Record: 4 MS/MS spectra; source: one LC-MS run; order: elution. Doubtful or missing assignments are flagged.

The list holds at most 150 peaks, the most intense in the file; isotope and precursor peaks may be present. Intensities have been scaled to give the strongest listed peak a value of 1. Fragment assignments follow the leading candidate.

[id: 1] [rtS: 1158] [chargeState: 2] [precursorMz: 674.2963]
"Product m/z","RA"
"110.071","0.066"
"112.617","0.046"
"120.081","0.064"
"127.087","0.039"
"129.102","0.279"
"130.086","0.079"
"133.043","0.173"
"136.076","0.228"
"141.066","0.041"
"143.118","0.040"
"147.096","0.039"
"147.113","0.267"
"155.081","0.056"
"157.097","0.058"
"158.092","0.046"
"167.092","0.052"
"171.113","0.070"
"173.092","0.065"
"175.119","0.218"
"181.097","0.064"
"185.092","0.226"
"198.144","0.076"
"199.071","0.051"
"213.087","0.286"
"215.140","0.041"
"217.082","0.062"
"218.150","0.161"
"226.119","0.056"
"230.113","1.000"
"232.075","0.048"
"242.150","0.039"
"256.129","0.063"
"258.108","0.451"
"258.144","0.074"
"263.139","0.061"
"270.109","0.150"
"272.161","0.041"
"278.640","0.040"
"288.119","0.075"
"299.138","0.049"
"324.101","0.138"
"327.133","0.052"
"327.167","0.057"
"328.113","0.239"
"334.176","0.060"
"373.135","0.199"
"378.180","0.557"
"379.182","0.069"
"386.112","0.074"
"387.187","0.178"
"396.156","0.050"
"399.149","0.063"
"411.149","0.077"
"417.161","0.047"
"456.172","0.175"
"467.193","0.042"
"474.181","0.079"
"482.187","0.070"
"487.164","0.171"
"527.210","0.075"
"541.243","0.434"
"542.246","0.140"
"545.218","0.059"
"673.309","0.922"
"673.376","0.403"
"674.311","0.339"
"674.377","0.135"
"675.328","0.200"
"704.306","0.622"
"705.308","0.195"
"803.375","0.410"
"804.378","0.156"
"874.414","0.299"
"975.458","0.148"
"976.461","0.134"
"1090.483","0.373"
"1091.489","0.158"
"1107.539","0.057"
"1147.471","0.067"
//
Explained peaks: 147.11 y1, 218.15 y2, 378.18 y3, 541.24 y4, 704.31 y5, 803.38 y6, 874.41 y7, 975.46 y8, 1090.48 y9, 258.11 b2, 373.14 b3, 474.18 b4, 545.22 b5, 129.10 y1-H2O, 130.09 y1-NH3, 456.17 b4-H2O, 527.21 b5-H2O, 230.11 a2, 143.12 int AV-CO, 155.08 int TA-H2O, 171.11 int AV, 173.09 int TA, 199.07 int DT-H2O, 217.08 int DT, 232.08 int C[Carbamidomethyl]A, 263.14 int VY, 270.11 int DTA-H2O, 272.16 int TAV, 288.12 int DTA, 299.14 int YY-CO, 324.10 int YC[Carbamidomethyl], 327.13 int YY, 334.18 int AVY, 387.19 int DTAV, 417.16 int EDTA, 487.16 int YYC[Carbamidomethyl], 133.04 immonium C(cam), 136.08 immonium Y, 379.18 y3+i, 542.25 y4+i, 705.31 y5+i, 804.38 y6+i, 976.46 y8+i, 1091.49 y9+i
Best candidate: [Carbamidomethyl]-AEDTAVYYC[Carbamidomethyl]AK (confidence 60%); AE[Carbamidomethyl]DTAVYYC[Carbamidomethyl]AK (confidence 10%)
Too few site-determining ions to place the modification firmly.

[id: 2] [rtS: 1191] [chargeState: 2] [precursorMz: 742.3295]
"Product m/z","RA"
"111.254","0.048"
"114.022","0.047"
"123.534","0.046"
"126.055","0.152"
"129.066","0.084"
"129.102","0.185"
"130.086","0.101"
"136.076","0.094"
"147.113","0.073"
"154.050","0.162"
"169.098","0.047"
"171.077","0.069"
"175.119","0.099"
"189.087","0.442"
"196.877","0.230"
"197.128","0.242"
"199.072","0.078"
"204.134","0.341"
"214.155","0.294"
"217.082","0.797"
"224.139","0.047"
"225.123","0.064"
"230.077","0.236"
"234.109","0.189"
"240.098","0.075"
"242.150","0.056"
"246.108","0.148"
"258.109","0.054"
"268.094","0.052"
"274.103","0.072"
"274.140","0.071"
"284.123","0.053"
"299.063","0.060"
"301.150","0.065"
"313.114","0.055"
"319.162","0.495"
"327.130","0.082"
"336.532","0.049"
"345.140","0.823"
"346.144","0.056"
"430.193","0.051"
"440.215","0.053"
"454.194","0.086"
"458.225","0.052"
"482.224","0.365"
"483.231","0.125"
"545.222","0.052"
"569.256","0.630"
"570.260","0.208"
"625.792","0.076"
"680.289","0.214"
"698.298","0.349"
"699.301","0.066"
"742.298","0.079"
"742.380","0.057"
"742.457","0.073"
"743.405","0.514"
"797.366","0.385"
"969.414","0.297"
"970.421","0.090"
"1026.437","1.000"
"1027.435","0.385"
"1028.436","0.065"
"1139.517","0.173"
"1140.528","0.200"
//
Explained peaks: 147.11 y1, 319.16 y2, 482.22 y3, 569.26 y4, 698.30 y5, 797.37 y6, 969.41 y8, 1026.44 y9, 1139.52 y10, 217.08 b2, 345.14 b3, 458.23 b4, 129.10 y1-H2O, 130.09 y1-NH3, 301.15 y2-H2O, 680.29 y5-H2O, 199.07 b2-H2O, 327.13 b3-H2O, 440.22 b4-H2O, 189.09 a2, 214.16 int QL-CO, 230.08 int GGD, 240.10 int EQ-H2O, 242.15 int QL, 258.11 int EQ, 136.08 immonium Y, 346.14 b3+i, 483.23 y3+i, 570.26 y4+i, 699.30 y5+i, 970.42 y8+i, 1027.44 y9+i, 1028.44 y9+2i, 1140.53 y10+i
Best candidate: SEQLGGDVESYD[Carbamidomethyl]K (confidence 75%)

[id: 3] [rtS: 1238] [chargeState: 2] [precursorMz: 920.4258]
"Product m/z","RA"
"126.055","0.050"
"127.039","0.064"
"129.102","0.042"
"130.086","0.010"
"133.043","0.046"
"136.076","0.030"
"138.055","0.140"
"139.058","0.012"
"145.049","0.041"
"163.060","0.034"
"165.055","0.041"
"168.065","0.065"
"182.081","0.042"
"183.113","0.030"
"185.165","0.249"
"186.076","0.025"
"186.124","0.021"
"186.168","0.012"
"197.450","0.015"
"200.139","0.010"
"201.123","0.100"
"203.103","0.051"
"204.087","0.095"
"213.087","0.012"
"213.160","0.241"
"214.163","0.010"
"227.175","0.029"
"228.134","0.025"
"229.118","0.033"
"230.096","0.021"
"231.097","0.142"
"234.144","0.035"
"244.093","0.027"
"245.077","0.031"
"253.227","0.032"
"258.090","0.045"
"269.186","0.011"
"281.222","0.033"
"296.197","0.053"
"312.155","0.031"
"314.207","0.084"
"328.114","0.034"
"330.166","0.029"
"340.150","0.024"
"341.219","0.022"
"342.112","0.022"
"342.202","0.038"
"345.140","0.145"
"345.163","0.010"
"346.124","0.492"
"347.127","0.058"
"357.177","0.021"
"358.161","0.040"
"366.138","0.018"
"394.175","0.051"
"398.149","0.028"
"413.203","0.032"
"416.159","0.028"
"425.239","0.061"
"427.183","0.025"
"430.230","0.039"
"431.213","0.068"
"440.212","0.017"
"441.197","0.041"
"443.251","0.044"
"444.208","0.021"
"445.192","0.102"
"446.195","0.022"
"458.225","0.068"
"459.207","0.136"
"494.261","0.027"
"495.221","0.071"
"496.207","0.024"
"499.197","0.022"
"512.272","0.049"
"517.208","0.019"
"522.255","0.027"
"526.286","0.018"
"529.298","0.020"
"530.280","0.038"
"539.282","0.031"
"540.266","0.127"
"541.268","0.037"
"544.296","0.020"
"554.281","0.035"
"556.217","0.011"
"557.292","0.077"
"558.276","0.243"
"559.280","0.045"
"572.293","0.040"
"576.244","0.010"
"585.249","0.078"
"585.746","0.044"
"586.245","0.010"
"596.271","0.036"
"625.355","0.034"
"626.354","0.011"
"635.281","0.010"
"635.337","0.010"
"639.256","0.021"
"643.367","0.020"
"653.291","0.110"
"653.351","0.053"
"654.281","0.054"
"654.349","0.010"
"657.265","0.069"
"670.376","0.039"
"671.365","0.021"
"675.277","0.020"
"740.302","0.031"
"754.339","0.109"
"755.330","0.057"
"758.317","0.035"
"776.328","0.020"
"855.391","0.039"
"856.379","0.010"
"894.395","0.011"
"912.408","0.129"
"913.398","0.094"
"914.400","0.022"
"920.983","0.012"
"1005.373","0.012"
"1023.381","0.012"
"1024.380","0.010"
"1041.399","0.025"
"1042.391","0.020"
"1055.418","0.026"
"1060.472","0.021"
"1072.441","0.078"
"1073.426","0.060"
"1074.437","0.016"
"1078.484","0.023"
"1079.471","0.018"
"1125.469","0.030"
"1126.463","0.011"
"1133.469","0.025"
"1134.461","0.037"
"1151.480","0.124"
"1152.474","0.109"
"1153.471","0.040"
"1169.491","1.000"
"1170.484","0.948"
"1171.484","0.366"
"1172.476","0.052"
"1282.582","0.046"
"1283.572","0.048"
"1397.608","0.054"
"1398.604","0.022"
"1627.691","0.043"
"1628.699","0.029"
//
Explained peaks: 234.14 y2, 394.18 y3, 495.22 y4, 596.27 y5, 653.29 y6, 754.34 y7, 855.39 y8, 912.41 y9, 1072.44 y10, 1169.49 y11, 585.25 y11^2, 1282.58 y12, 1397.61 y13, 1627.69 y15, 213.16 b2, 314.21 b3, 443.25 b4, 558.28 b5, 671.37 b6, 129.10 y1-H2O, 130.09 y1-NH3, 635.28 y6-H2O, 894.40 y9-H2O, 1055.42 y10-NH3, 1151.48 y11-H2O, 576.24 y11-H2O^2, 296.20 b3-H2O, 425.24 b4-H2O, 540.27 b5-H2O, 653.35 b6-H2O, 185.17 a2, 530.28 a5, 643.37 a6, 183.11 int VT-H2O, 201.12 int VT, 203.10 int TT, 213.09 int TE-H2O, 229.12 int N[Deamidated]I, 230.10 int PC[Carbamidomethyl]-CO, 231.10 int TE, 245.08 int EN[Deamidated], 258.09 int PC[Carbamidomethyl], 312.16 int VTE-H2O, 328.11 int TEN[Deamidated]-H2O, 330.17 int VTE, 340.15 int EN[Deamidated]I-H2O, 346.12 int TEN[Deamidated], 358.16 int EN[Deamidated]I, 416.16 int PC[Carbamidomethyl]GT, 445.19 int VTEN[Deamidated], 459.21 int TEN[Deamidated]I, 517.21 int PC[Carbamidomethyl]GTT, 133.04 immonium C(cam), 186.17 a2+i, 214.16 b2+i, 347.13 int TEN[Deamidated]+i, 446.20 int VTEN[Deamidated]+i, 541.27 b5-H2O+i, 559.28 b5+i, 585.75 y11^2+i, 586.25 y11^2+2i, 654.35 b6-H2O+i, 1152.47 y11-H2O+i, 1153.47 y11-H2O+2i, 1398.60 y13+i, 1628.70 y15+i
Best candidate: IVTEN[Deamidated]IPC[Carbamidomethyl]GTTGTTC[Carbamidomethyl]SK (confidence 95%)

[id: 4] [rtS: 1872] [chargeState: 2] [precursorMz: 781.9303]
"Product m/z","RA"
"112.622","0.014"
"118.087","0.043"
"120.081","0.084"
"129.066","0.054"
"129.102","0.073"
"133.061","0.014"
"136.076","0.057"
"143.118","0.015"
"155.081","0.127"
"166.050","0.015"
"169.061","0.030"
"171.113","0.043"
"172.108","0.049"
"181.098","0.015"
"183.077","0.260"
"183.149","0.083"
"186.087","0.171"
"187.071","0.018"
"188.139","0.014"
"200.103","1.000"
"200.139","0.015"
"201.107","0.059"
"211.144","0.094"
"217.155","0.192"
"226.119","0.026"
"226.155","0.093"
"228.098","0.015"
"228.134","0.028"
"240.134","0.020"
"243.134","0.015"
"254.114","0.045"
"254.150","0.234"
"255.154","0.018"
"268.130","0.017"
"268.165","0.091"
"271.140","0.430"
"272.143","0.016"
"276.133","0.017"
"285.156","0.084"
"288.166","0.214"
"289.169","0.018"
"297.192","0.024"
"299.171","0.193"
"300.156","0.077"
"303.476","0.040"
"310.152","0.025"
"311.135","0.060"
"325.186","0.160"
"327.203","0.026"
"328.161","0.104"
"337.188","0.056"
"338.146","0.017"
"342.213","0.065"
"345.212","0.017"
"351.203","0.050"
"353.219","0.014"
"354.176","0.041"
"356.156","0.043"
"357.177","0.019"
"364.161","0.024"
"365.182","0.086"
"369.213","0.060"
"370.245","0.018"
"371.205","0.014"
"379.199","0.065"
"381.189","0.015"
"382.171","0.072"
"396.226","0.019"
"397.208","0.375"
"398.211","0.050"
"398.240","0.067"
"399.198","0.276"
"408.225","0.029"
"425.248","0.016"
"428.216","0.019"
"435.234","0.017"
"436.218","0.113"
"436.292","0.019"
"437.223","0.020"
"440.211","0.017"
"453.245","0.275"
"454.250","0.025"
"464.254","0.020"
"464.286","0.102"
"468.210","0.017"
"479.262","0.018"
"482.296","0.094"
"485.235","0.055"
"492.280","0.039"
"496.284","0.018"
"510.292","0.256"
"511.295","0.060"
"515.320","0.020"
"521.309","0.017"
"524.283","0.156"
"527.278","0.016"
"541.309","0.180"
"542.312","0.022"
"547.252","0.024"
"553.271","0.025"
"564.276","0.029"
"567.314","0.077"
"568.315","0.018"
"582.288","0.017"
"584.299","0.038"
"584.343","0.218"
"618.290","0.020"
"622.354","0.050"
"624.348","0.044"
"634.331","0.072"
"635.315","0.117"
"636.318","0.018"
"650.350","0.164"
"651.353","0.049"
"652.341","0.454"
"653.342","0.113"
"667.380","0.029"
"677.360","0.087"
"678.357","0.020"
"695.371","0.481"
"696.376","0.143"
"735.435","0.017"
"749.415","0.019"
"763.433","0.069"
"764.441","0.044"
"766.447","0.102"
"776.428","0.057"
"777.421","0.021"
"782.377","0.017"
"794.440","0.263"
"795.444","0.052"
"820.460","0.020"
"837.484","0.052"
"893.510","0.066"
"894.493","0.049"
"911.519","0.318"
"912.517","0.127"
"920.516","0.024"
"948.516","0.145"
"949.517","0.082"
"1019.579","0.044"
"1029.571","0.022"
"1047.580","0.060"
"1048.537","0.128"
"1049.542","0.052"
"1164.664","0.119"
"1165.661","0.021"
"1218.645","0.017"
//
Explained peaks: 118.09 y1, 217.16 y2, 345.21 y3, 515.32 y5, 911.52 y9, 1164.66 y12, 200.10 b2, 271.14 b3, 399.20 b4, 553.27 b6, 652.34 b7, 1048.54 b11, 1218.65 b13, 327.20 y3-H2O, 893.51 y9-H2O, 894.49 y9-NH3, 183.08 b2-NH3, 254.11 b3-NH3, 381.19 b4-H2O, 382.17 b4-NH3, 634.33 b7-H2O, 635.32 b7-NH3, 172.11 a2, 371.21 a4, 624.35 a7, 254.15 int PGV, 268.17 int PLG, 285.16 int GQV, 299.17 int LGQ, 300.16 int LGE, 328.16 int QAQ, 351.20 int PGVP, 354.18 int AQPG, 357.18 int GELG, 397.21 int PLGE, 398.24 int LGQV, 428.22 int ELGQ, 464.29 int PGVPL, 510.29 int PLGEL, 521.31 int PGVPLG, 567.31 int PLGELG, 201.11 b2+i, 255.15 int PGV+i, 272.14 b3+i, 398.21 int PLGE+i, 511.30 int PLGEL+i, 568.32 int PLGELG+i, 636.32 b7-NH3+i, 653.34 b7+i, 912.52 y9+i, 1049.54 b11+i, 1165.66 y12+i
Best candidate: AQAQPGVPLGELGQVV (confidence 99%)

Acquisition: The biological source of the sample is Homo sapiens. Sample details: material: sputum. Proteins were subjected to digestion with trypsin. The instrument used was Q Exactive HF.